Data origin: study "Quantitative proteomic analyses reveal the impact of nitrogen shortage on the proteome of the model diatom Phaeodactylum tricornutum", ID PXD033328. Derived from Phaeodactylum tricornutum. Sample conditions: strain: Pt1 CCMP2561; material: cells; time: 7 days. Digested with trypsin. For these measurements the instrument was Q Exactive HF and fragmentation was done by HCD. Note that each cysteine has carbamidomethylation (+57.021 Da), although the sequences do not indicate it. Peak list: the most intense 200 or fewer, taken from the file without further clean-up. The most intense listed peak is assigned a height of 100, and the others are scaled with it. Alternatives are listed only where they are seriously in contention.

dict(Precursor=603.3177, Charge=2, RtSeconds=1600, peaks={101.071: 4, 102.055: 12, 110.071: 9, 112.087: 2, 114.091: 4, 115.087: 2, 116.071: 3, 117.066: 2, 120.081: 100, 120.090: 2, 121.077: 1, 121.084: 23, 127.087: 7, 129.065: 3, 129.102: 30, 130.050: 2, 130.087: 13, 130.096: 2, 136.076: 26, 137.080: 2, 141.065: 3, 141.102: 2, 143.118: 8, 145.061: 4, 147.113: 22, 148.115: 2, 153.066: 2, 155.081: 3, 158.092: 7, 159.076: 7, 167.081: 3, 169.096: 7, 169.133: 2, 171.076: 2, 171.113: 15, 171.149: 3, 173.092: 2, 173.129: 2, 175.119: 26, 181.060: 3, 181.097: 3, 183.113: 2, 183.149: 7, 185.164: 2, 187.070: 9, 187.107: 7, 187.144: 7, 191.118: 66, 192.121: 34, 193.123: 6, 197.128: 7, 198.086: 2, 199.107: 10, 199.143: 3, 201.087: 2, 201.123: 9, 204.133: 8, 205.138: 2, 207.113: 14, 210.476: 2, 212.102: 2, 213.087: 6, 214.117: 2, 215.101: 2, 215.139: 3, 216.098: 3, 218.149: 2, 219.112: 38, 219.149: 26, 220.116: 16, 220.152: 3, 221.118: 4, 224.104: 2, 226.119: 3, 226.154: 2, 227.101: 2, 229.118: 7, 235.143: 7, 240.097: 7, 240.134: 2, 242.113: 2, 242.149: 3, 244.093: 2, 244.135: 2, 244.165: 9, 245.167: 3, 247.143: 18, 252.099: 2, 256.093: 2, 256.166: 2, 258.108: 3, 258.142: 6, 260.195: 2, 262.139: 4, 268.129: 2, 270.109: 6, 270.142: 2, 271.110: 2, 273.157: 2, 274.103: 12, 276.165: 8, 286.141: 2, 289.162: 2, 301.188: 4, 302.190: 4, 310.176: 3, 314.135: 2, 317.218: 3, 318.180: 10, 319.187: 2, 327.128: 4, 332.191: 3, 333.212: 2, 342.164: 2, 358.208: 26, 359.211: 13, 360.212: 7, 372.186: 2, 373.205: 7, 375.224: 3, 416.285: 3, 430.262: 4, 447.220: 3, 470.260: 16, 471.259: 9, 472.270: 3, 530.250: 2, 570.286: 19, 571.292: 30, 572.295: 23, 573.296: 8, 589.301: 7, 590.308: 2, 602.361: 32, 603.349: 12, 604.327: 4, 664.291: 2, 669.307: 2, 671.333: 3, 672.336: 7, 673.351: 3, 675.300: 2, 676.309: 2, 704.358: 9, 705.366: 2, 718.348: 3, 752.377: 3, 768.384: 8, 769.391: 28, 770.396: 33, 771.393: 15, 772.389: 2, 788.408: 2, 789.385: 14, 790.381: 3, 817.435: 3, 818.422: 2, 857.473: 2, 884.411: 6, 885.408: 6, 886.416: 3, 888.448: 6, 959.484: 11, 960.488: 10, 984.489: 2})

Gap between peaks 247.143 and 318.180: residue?
Spacing 71.037 -> alanine (A), residue mass 71.037.

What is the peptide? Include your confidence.
FVAVAESGVGNR [99%]

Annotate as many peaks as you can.
immonium F = 120.081; y6-H2O = 571.292; a2 = 219.149; y1 = 175.119; immonium F isotope = 121.084; y6-H2O isotope = 572.295; b2 = 247.143; y8 = 789.385; immonium E = 102.055; int(ESG) = 274.103; y10 = 959.484; b3 = 318.180; y10 isotope = 960.488; b7 = 704.358; y6-H2O 2nd isotope = 573.296; y6 = 589.301; y1-NH3 = 158.092; y9 = 888.448; y7 = 718.348; y8 isotope = 790.381; int(AVA) = 242.149; a2 isotope = 220.152; b7 isotope = 705.366; y6 isotope = 590.308; b3 isotope = 319.187; y2 = 289.162; immonium R-NH3 = 112.087; int(GVG) = 214.117; int(ESG-H2O) = 256.093

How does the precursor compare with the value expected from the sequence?
The calculated m/z comes out at 603.3173, for an error of +0.7 ppm.

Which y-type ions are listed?
y1, y2, y6, y7, y8, y9 and y10.

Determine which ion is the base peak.
That peak, m/z 120.081, is immonium F: the immonium ion of phenylalanine.

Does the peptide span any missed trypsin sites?
No.